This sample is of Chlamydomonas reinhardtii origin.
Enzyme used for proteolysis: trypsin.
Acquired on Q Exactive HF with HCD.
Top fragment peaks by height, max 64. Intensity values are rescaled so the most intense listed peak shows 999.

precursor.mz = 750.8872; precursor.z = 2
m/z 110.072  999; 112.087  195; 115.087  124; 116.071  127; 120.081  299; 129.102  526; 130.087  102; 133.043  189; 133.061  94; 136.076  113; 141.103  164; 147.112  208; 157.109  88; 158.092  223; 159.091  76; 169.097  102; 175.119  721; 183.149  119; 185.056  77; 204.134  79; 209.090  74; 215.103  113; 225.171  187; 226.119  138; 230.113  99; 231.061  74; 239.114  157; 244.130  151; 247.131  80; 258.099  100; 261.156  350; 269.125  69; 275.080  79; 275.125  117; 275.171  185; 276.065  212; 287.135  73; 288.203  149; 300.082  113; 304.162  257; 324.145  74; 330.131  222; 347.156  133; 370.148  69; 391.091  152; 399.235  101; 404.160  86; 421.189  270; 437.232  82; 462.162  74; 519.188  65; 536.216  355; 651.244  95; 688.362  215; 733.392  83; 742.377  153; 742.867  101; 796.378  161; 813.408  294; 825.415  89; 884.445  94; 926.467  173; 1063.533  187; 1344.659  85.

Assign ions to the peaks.
R-NH3 immonium 112.087, y1-H2O 157.109, y1-NH3 158.092, y1 175.119, y2-NH3 287.135, y2 304.162, internal-AEE 330.131, b3 399.235, y6 688.362, p-NH3^2 742.377, b7-NH3 796.378, b7 813.408, b8 884.445, y12 1344.659

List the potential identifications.
RLEGLEDALAEER (confidence 0.99)